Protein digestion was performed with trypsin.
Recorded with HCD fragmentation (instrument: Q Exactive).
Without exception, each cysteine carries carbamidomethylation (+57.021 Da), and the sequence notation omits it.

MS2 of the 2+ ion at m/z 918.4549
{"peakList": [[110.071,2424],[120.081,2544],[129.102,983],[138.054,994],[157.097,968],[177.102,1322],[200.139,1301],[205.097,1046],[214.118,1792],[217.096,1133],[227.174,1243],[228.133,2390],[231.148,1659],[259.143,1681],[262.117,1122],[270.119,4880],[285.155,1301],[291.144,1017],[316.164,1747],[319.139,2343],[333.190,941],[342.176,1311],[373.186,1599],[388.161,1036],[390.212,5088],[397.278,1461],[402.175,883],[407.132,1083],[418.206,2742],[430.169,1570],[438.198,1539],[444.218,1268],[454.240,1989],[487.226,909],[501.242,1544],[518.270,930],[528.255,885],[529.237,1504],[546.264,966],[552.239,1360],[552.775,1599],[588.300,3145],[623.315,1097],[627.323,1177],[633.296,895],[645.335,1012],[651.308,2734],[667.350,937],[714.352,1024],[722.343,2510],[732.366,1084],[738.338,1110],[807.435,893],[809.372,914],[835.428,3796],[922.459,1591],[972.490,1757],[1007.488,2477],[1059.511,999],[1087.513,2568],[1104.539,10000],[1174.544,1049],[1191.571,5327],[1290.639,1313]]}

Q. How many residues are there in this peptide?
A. The peptide is 18 residues long.

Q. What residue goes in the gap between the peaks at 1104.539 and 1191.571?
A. Delta = 87.032; match: serine (S) (residue mass 87.032).

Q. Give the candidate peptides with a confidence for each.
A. GFGGVQVSPPNENVAIHN
Probability: 0.99

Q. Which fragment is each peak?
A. 110.071 is imm H; 120.081 is imm F; 129.102 is int GV-28; 157.097 is int GV; 177.102 is a2; 200.139 is int VQ-28; 205.097 is b2; 214.118 is int NV; 228.133 is int VQ; 262.117 is b3; 270.119 is y2; 285.155 is int GVQ; 291.144 is a4; 319.139 is b4; 342.176 is int GGVQ; 390.212 is a5; 418.206 is b5; 438.198 is int PPNE; 454.240 is y4; 518.270 is a6; 528.255 is b6-18; 529.237 is b6-17; 546.264 is b6; 552.239 is int PPNEN; 552.775 is y10(2+); 627.323 is b7-18; 645.335 is b7; 651.308 is int PPNENV; 667.350 is y6; 714.352 is b8-18; 732.366 is b8; 1007.488 is y9; 1087.513 is y10-17; 1104.539 is y10; 1174.544 is y11-17; 1191.571 is y11; 1290.639 is y12